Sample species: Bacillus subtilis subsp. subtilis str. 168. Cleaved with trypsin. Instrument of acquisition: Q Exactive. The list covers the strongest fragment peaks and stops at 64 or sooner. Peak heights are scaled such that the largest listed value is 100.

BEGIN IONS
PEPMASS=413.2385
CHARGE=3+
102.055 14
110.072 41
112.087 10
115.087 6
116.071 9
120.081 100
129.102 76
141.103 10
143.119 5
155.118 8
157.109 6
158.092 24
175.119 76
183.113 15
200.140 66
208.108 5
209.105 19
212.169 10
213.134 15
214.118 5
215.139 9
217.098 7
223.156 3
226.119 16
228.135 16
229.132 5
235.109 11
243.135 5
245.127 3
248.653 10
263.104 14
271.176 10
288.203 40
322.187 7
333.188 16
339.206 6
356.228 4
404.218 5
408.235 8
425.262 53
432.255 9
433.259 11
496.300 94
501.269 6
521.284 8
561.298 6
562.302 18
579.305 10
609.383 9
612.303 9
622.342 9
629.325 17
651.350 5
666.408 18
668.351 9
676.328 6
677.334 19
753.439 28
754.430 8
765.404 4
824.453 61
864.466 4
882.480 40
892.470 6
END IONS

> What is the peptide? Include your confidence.
KNIESGIAHIR - firm

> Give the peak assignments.
496.300 [y4], 175.119 [y1], 200.140 [int(NI-CO)], 425.262 [y3], 110.072 [imm. H], 288.203 [y2], 882.480 [y8], 753.439 [y7], 158.092 [y1-NH3], 209.105 [int(AH)], 666.408 [y6], 629.325 [b6], 228.135 [int(NI)], 226.119 [b2-NH3], 213.134 [y3++], 102.055 [imm. E], 112.087 [imm. R-NH3], 271.176 [y2-NH3], 248.653 [y4++], 612.303 [b6-NH3], 609.383 [y5], 215.139 [int(IE-CO)], 408.235 [y3-NH3], 322.187 [int(IAH)], 157.109 [y1-H2O], 339.206 [b3-NH3], 243.135 [int(IE)], 864.466 [y8-H2O], 356.228 [b3]

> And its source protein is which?
Small ribosomal subunit protein uS11 (rpsK, P04969), residues 16 to 26.